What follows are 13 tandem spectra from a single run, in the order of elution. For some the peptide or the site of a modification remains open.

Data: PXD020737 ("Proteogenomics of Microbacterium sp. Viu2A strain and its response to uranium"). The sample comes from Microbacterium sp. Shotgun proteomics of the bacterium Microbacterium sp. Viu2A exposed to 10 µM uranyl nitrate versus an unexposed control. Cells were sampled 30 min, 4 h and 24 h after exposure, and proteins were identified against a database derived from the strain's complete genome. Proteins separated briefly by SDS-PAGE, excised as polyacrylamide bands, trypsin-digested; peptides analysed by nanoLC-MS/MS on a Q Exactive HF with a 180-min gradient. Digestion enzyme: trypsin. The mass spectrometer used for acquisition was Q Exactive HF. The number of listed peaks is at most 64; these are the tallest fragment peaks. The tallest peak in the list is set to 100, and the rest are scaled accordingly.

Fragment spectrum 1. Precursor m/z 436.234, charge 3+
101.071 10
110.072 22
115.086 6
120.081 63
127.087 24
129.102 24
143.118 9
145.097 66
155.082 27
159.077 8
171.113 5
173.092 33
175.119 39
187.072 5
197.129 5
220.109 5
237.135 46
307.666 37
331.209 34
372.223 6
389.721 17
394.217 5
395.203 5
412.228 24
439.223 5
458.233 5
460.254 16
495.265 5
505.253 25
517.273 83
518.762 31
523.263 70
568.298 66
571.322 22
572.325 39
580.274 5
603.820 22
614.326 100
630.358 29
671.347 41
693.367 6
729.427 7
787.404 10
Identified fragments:
101.07,immonium Q
110.07,immonium H
127.09,int. GP-CO
143.12,int. LG-CO
155.08,int. GP
159.08,int. AS
171.11,int. LG
175.12,y1
187.07,int. GE
237.14,b2
307.67,y6++
331.21,y3
395.20,b4
460.25,y4
495.27,a5
505.25,b5-H2O
517.27,y5
523.26,b5
614.33,y6
671.35,y7
693.37,b7
Possible peptides:
  VHASQLGPGEGVR (prob. 99%)
Mods: none | Chemical formula: C55H91N19O18 | Neutral mass: 1305.680 Da

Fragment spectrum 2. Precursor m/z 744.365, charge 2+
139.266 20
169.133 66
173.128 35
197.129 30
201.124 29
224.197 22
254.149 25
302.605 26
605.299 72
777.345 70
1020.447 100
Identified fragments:
169.13,int. PV-CO
173.13,a2
197.13,int. PV
201.12,b2
254.15,b3-H2O
605.30,y7
777.35,y9
1020.45,y11
Possible peptides:
  SIAPVGWGDGGGGTTR (prob. 90%)
Mods: none | Chemical formula: C63H98N20O22 | Neutral mass: 1486.715 Da

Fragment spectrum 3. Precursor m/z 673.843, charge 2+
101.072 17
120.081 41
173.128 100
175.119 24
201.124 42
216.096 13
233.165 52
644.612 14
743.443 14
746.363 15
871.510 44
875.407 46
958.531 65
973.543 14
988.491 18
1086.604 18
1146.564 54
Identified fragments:
173.13,a2
175.12,y1
201.12,b2
746.36,y6
875.41,y7
988.49,y8
1146.56,y10
Possible peptides:
  SIGTIEAELEER (prob. 90%)
Mods: none | Chemical formula: C56H95N15O23 | Neutral mass: 1345.671 Da

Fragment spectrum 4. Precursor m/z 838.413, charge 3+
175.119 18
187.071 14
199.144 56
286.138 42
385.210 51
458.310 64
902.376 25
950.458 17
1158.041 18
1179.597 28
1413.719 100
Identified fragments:
175.12,y1
187.07,int. GE
199.14,b2
286.14,int. VGE
385.21,b4
458.31,y4
1158.04,y21++
1179.60,y11
1413.72,y13
Possible peptides:
  VVGEVMGQYHPHGDSAIYDALVR (prob. 90%)
Mods: none | Chemical formula: C111H169N31O34S | Neutral mass: 2512.217 Da

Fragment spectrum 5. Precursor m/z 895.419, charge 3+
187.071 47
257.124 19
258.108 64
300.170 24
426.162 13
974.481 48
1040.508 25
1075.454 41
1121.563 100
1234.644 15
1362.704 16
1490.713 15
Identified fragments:
187.07,b2
257.12,int. AAN
258.11,b3
426.16,b5-NH3
974.48,y19-NH3++
1075.45,y10
Possible peptides:
  DAAANYGGIGAVIGHEIGHGFDDQGSR (prob. 60%)
Neutral mass: 2683.235 Da

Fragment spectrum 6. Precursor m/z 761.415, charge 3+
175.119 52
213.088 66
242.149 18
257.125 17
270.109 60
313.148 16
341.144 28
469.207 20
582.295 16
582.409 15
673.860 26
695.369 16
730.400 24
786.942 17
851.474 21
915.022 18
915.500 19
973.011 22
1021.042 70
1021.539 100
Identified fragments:
175.12,y1
242.15,b3
257.13,int. GAQ
270.11,int. PDG
341.14,int. PDGA
582.30,b7
673.86,y13++
730.40,y14++
786.94,y15++
1021.04,y20++
1021.54,y20++ 13C
Possible peptides:
  GALPDGAQLLGFSPEAVGTAVRR (prob. 90%)
Mods: none | Chemical formula: C100H164N30O31 | Neutral mass: 2281.223 Da

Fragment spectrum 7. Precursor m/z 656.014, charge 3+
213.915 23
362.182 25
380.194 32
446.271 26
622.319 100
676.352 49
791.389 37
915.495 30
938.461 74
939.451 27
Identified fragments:
362.18,b3-H2O
380.19,b3
446.27,y4
622.32,b5
676.35,y6
791.39,y7
915.50,b8
938.46,y8
Possible peptides:
  ELHLEPPVIFDTELASR (prob. 90%)
Mods: none | Chemical formula: C89H140N22O28 | Neutral mass: 1965.020 Da

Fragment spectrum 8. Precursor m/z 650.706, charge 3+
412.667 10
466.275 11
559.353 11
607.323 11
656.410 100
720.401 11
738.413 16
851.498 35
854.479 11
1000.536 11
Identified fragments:
559.35,y5
607.32,b6-H2O
656.41,y6
720.40,b7-H2O
738.41,b7
851.50,b8
854.48,y8-NH3
1000.54,y9
Possible peptides:
  STHVLSLLVENTPGLLTR (prob. 90%)
Mods: none | Chemical formula: C86H148N24O27 | Neutral mass: 1949.096 Da

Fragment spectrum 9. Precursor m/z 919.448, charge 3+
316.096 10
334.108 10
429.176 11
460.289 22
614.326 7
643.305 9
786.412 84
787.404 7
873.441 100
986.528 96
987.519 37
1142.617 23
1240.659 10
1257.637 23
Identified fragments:
316.10,b3-H2O
334.11,b3
429.18,b4-H2O
460.29,y4
786.41,y7
873.44,y8
986.53,y9
1142.62,y11
1257.64,y12
Possible peptides:
  MDSILTSTYGSETLDGVLSPNDTLAR (prob. 90%)
Mods: none | Chemical formula: C116H190N30O45S | Neutral mass: 2755.322 Da

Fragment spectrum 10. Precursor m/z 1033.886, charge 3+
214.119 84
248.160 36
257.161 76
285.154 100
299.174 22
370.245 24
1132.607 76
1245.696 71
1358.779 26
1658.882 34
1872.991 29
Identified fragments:
214.12,b3
248.16,y2
257.16,a4
285.15,b4
1132.61,y10
1245.70,y11
1358.78,y12
1658.88,y15
1872.99,y17
Possible peptides:
  GVGAITESDVNLATIDNAIIVGFNVRPDTK (prob. 90%)
Mods: none | Chemical formula: C135H223N37O46 | Neutral mass: 3098.636 Da

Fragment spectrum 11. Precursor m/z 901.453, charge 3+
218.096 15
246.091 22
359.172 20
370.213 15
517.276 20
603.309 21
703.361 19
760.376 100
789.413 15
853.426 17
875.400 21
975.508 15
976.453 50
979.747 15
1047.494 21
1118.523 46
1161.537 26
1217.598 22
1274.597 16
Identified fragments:
370.21,b4
517.28,b5
603.31,y5
975.51,y9
Possible peptides:
  AVQAFIPIDSDAELADATSALGEELR (prob. 60%)
Neutral mass: 2701.337 Da
Probable second peptide in the scan: NMITGAAQMDGAILVVAATDGPMAQTR (3+, m/z 901.78): b2 246.09, b3 359.17, y6 703.36, y7 760.38, y8 875.40, y9 976.45, y10 1047.49, y11 1118.52, y12 1217.60

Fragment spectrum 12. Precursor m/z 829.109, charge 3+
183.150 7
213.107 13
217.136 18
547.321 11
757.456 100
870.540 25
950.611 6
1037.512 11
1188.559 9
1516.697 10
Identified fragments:
217.14,a2
547.32,y5
757.46,y7
870.54,y8
1188.56,b10
1516.70,b13
Possible peptides:
  LMEVDSLREDWAAVIPLSALTR (prob. 60%)
Neutral mass: 2484.305 Da

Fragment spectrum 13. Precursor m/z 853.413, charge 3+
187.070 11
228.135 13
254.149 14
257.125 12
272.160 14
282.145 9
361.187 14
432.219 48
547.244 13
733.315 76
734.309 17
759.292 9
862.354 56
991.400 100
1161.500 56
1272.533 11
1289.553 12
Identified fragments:
187.07,int. EG
228.14,int. VQ
254.15,b3-H2O
257.13,int. QQ
272.16,b3
361.19,y3
432.22,y4
547.24,y5
733.32,y7
862.35,y8
991.40,y9
1161.50,y11
1272.53,y12-NH3
1289.55,y12
Possible peptides:
  GLTLEQTVEAVQQGIEEGEDAADR (prob. 90%)
Mods: none | Chemical formula: C105H172N30O44 | Neutral mass: 2557.217 Da